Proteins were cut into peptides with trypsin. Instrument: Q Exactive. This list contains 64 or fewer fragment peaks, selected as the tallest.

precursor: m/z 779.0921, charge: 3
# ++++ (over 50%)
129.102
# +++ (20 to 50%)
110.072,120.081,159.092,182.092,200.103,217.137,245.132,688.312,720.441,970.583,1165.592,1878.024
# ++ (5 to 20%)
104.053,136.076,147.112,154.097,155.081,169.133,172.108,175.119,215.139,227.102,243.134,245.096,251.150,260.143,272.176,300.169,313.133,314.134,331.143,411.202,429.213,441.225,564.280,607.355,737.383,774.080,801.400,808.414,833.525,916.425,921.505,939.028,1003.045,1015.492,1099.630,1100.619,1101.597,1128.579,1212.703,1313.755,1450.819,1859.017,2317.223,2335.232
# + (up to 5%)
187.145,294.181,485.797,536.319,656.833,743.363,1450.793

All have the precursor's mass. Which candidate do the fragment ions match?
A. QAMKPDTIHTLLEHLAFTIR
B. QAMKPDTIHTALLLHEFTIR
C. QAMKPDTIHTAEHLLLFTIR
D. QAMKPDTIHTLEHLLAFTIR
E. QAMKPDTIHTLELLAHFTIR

Best fit: D
In terms of matched b and y ions, the counts are 13 for A, 9 for B, 9 for C, 15 for D and 12 for E.

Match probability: 99%
Ions assigned: 104.053 is Imm-M, 110.072 is Imm-H, 120.081 is Imm-F, 172.108 is a(2), 175.119 is y(1), 182.092 is b(2)-H2O, 200.103 is b(2), 313.133 is b(3)-H2O, 314.134 is int PDT, 331.143 is b(3), 441.225 is b(4)-H2O, 485.797 is y(8)(2+), 536.319 is y(4), 564.280 is int PDTIH, 607.355 is y(5), 720.441 is y(6), 743.363 is b(13)-NH3(2+), 808.414 is b(14)(2+), 833.525 is y(7), 939.028 is y(16)(2+), 970.583 is y(8), 1099.630 is y(9), 1212.703 is y(10), 1313.755 is y(11), 1450.819 is y(12), 1859.017 is y(16)-H2O